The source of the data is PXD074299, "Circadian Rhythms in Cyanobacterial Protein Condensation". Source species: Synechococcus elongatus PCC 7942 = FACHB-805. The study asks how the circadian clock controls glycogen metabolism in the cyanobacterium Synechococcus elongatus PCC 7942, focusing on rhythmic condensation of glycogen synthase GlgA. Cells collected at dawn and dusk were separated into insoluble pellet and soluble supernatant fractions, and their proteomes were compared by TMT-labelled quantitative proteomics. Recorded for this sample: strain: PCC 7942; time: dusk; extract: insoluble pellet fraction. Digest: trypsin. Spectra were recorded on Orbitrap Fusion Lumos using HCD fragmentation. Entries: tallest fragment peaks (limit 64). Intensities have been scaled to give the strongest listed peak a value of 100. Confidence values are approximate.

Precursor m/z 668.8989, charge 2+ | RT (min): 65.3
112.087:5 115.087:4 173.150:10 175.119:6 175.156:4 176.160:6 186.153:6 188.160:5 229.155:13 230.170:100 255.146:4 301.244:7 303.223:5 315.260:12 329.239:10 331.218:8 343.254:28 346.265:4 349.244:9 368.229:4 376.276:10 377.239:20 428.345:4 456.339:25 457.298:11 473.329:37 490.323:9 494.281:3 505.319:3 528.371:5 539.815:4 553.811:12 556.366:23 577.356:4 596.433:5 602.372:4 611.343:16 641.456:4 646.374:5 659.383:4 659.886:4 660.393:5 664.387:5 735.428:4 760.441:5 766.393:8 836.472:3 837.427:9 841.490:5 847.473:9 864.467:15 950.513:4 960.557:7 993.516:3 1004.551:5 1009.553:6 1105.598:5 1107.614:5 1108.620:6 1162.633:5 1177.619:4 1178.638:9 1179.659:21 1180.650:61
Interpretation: [TMT6plex]-FISSAEPK[TMT6plex], probability 99%
Modified residues: a TMT 6/10/11-plex tag on the N-terminus and a TMT 6/10/11-plex tag on K8; Molecular formula: C56[13C]8H103N11[15N]2O17; Error: +2.1 ppm; Share of listed intensity explained: 38%; Backbone bonds with an ion: 7 of 7; Protein's organism: Synechococcus elongatus; Precursor neutral mass: 1335.783 Da; Order not shown by the fragments: none
Assignments:
376.276: y1
473.329: y2
602.372: y3
760.441: y5
847.473: y6
960.557: y7
377.239: b1
490.323: b2
577.356: b3
664.387: b4
735.428: b5
864.467: b6
646.374: b4-H2O
349.244: a1
836.472: a6
659.886: parent-H2O^2+
230.170: cleaved tag
660.393: parent-H2O^2+ M+1